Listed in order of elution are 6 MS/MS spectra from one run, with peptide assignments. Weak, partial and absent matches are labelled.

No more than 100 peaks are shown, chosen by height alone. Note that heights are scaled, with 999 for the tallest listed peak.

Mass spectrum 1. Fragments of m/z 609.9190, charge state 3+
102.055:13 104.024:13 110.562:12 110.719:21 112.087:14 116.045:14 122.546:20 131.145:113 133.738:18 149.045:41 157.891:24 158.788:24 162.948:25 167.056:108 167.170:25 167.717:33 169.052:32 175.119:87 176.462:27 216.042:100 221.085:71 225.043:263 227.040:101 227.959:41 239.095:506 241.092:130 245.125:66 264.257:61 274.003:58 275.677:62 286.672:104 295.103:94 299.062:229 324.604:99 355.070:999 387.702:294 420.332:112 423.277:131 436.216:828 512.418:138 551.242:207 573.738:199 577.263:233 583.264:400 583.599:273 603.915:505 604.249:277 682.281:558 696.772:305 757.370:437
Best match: [TMT6plex]-ARDSDY[Phospho]EMDSSSR
P(correct): 98%
Chemical formula: C66[13C]4H112N20[15N]O32PS; Calculated mass: 1826.7345 Da; Bond coverage: 6 of 12; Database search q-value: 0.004; Order taken from the database: A1-D3, S4-D5, Y6-E7
Peaks accounted for: 175.119 y1, 436.216 y4, 551.242 y5, 682.281 y6, 286.672 b3(2+), 387.702 b5(2+), 573.738 b7(2+), 696.772 b9(2+), 245.125 y2-17, 757.370 b5-17, 577.263 p-98(3+), 603.915 p-18(3+), 102.055 imm(E), 112.087 imm(R-17), 216.042 imm(Y(ph)), 131.145 tag reporter, 604.249 p-18(3+) 13C

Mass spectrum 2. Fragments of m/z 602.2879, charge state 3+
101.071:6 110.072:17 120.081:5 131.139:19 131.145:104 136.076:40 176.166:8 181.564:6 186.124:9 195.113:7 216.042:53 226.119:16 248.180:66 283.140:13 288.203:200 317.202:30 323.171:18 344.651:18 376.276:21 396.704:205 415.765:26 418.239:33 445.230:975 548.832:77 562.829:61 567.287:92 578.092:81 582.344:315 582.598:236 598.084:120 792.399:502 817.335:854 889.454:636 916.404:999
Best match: [TMT6plex]-SY[Phospho]EQVPPQGFTSR
P(correct): 90%
Chemical formula: C74[13C]4H119N19[15N]O27P; Calculated mass: 1803.8396 Da; Bond coverage: 5 of 12; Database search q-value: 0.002; Order taken from the database: Y2-Q4, P7-Q8, G9-R13
Peaks accounted for: 567.287 y5, 792.399 y7, 396.704 y7(2+), 889.454 y8, 445.230 y8(2+), 317.202 b1, 817.335 b4, 916.404 b5, 195.113 internal PP, 226.119 internal PQ, 283.140 internal PQG, 323.171 internal PPQ, 101.071 imm(Q), 120.081 imm(F), 136.076 imm(Y), 216.042 imm(Y(ph)), 131.139 tag reporter, 131.145 tag reporter

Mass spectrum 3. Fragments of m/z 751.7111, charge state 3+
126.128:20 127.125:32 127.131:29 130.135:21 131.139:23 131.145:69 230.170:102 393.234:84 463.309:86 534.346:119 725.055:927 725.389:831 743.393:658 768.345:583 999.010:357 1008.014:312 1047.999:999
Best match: [TMT6plex]-YMEDSTY[Phospho]YK[TMT6plex]ASK[TMT6plex]
P(correct): 50%
Close rivals: [TMT6plex]-YMEDSTYY[Phospho]K[TMT6plex]ASK[TMT6plex] (35%)
Peaks accounted for under the best match: 463.309 y2, 534.346 y3, 743.393 y8(2+), 393.234 b1, 768.345 b4, 230.170 whole tag, 126.128 tag reporter, 127.125 tag reporter, 127.131 tag reporter, 130.135 tag reporter, 131.139 tag reporter, 131.145 tag reporter

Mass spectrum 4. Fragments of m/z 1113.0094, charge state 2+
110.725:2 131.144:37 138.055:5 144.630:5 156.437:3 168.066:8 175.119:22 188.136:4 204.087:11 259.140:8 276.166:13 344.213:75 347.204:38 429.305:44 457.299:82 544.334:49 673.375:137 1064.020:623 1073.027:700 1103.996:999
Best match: [TMT6plex]-NLSEGNNANY[Phospho]TEYVATR
P(correct): 45%
Close rivals: [TMT6plex]-NLSEGNNANYTEY[Phospho]VATR (35%); [TMT6plex]-NLSEGNNANYT[Phospho]EYVATR (10%)
Peaks accounted for under the best match: 175.119 y1, 276.166 y2, 347.204 y3, 344.213 b1, 457.299 b2, 544.334 b3, 673.375 b4, 259.140 y2-17, 429.305 a2, 1064.020 p-98(2+), 1103.996 p-18(2+), 131.144 tag reporter

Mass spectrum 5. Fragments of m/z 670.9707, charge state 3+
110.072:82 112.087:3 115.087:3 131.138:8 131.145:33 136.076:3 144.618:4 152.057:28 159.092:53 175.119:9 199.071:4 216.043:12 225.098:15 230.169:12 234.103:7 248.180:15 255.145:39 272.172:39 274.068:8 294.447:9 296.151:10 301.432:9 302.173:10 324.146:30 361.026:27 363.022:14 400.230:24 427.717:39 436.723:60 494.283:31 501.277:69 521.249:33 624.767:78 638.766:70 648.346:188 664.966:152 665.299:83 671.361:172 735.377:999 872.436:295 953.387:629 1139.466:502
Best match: [TMT6plex]-YTY[Phospho]SEWHSFTQPR
P(correct): 90%
Close rivals: [TMT6plex]-Y[Phospho]TYSEWHSFTQPR (10%)
Chemical formula: C87[13C]4H125N21[15N]O28P; Calculated mass: 2009.8876 Da; Bond coverage: 9 of 12; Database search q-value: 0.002; Order taken from the database: Y1-T2, Y3-E5
Peaks accounted for under the best match: 175.119 y1, 272.172 y2, 400.230 y3, 501.277 y4, 648.346 y5, 735.377 y6, 872.436 y7, 436.723 y7(2+), 494.283 b2, 953.387 b5, 1139.466 b6, 638.766 b7(2+), 255.145 y2-17, 427.717 y7-18(2+), 521.249 y8-17(2+), 664.966 p-18(3+), 225.098 internal HS, 296.151 internal WH-28, 324.146 internal WH, 110.072 imm(H), 112.087 imm(R-17), 136.076 imm(Y), 159.092 imm(W), 216.043 imm(Y(ph)), 230.169 whole tag, 131.138 tag reporter, 131.145 tag reporter, 665.299 p-18(3+) 13C

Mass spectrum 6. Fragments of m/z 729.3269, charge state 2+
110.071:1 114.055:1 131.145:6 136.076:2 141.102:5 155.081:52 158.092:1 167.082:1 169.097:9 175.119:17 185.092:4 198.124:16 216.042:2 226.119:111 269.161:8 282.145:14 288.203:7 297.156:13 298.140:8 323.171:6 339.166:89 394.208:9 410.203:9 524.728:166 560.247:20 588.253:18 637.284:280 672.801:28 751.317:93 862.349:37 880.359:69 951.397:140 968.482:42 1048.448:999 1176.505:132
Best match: [Acetyl]-AAPGAPAEYGY[Phospho]IR
P(correct): 95%
Chemical formula: C63H93N16O22P; Calculated mass: 1456.6388 Da; Bond coverage: 11 of 12; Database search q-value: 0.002; Order taken from the database: G10-Y11
Peaks accounted for: 175.119 y1, 288.203 y2, 588.253 y4, 751.317 y5, 880.359 y6, 951.397 y7, 1048.448 y8, 524.728 y8(2+), 560.247 y9(2+), 1176.505 y10, 637.284 y11(2+), 672.801 y12(2+), 114.055 b1, 185.092 b2, 282.145 b3, 339.166 b4, 410.203 b5, 158.092 y1-17, 862.349 y6-18, 167.082 b2-18, 141.102 internal AP-28, 155.081 internal PG, 169.097 internal AP, 226.119 internal APG, 297.156 internal APGA, 298.140 internal PAE, 323.171 internal PGAP, 394.208 internal PGAPA, 136.076 imm(Y), 216.042 imm(Y(ph)), 131.145 tag reporter

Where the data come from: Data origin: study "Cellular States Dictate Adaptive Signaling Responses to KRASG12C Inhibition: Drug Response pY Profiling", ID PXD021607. This sample is of Homo sapiens origin. The study asks how KRAS G12C mutant lung cancer cell lines adapt their signaling after short-term treatment with the covalent KRAS G12C inhibitor ARS-1620. Phosphotyrosine peptides from untreated and treated cell lines were enriched, TMT-multiplexed and profiled to compare signaling between epithelial and mesenchymal subtypes. Recorded for this sample: material: KRAS G12C lung cancer cell lines; genotype: KRAS G12C; extract: phosphotyrosine peptide enrichment (anti-pY-1000 and IMAC). Proteolysis: trypsin. The instrument in this experiment was Q Exactive.